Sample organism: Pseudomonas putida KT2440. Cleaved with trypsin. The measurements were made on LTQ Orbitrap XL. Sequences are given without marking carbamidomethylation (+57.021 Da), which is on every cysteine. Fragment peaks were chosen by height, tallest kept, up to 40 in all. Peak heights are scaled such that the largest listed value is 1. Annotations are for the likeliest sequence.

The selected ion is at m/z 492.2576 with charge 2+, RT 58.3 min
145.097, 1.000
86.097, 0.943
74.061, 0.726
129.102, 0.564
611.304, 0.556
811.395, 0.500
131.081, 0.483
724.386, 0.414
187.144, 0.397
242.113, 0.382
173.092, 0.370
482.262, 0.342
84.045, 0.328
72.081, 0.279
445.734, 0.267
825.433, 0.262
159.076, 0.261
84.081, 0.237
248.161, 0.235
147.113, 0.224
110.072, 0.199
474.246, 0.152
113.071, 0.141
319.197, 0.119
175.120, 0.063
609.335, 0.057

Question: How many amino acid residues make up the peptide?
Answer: Residue count: 9.

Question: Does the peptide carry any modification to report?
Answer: Yes, the peptide is modified: deamidation on Q5.

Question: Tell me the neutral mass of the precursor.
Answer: 982.501 Da, the result of (m/z minus 1.00728) times 2.

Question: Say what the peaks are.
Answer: {"74.061": "T immonium", "84.081": "K-17 immonium", "86.097": "L/I immonium", "129.102": "y1-18", "131.081": "a2", "145.097": "internal-AT-28", "147.113": "y1", "159.076": "b2", "173.092": "internal-AT", "242.113": "b3-18", "248.161": "y2", "319.197": "y3", "482.262": "y4", "611.304": "y5", "724.386": "y6", "825.433": "y7"}

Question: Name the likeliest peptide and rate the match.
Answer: GTTLQ[+0.9840]YATK
Est. probability: 0.99

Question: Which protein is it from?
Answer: Small ribosomal subunit protein uS5 (rpsE, Q88QL8), residues 79 to 87.